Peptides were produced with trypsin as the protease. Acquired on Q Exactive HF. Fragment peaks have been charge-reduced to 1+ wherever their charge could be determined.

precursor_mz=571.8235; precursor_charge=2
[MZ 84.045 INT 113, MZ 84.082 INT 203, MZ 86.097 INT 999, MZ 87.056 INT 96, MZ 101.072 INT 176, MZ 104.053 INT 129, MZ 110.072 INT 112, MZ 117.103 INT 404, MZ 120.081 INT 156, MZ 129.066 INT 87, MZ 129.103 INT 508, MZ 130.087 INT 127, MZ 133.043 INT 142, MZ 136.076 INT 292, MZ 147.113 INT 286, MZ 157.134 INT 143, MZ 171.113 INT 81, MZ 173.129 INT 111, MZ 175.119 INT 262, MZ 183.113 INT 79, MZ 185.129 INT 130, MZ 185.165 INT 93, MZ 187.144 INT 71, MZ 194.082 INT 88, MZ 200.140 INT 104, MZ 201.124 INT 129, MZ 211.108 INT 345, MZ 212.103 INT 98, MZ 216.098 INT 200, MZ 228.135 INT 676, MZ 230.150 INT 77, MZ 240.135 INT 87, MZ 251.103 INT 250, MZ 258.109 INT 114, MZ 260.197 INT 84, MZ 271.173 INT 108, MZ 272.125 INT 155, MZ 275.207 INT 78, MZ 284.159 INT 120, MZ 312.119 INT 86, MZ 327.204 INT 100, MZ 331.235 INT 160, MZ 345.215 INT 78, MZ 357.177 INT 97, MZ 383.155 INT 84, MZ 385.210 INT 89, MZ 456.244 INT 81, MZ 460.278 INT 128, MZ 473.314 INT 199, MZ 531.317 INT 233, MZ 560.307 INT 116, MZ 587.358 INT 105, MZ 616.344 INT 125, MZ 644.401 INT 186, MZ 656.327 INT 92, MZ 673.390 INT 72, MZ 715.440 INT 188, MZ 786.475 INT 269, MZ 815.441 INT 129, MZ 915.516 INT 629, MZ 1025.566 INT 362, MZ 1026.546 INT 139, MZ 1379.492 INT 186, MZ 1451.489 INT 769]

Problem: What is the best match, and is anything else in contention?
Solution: VQEAALAEALK
Confidence: very strong

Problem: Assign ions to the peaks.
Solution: 84.045 [Imm-E-H2O], 84.082 [Imm-K-NH3], 86.097 [Imm-L/I], 101.072 [Imm-Q], 129.103 [y1-H2O], 130.087 [y1-NH3], 147.113 [y1], 157.134 [int(AL-CO)], 185.129 [int(AL)], 200.140 [a2], 211.108 [b2-NH3], 228.135 [b2], 258.109 [int(QE)], 260.197 [y2], 272.125 [int(EAA)], 327.204 [int(AALA)], 331.235 [y3], 357.177 [b3], 385.210 [int(EAAL)], 460.278 [y4], 531.317 [y5], 644.401 [y6], 715.440 [y7], 786.475 [y8], 915.516 [y9], 1025.566 [y10-H2O], 1026.546 [y10-NH3]